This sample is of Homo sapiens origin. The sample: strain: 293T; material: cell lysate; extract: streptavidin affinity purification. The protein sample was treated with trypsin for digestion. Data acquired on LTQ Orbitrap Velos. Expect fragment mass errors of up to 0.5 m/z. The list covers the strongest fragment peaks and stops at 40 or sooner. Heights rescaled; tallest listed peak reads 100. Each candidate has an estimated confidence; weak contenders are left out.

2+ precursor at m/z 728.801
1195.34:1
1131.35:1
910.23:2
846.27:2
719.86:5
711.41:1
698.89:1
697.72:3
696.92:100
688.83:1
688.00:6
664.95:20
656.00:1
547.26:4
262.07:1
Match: HM[Oxidation]EM[Oxidation]YADRESR
How sure: tentative
Precursor neutral mass: 1455.587 Da
Peaks accounted for:
1195.34:1 "b9"
1131.35:1 "?"
910.23:2 "b7"
846.27:2 "?"
719.86:5 "parent-H2O 2+"
711.41:1 "?"
698.89:1 "?"
697.72:3 "?"
696.92:100 "?"
688.83:1 "?"
688.00:6 "?"
664.95:20 "?"
656.00:1 "?"
547.26:4 "y4"
262.07:1 "y2"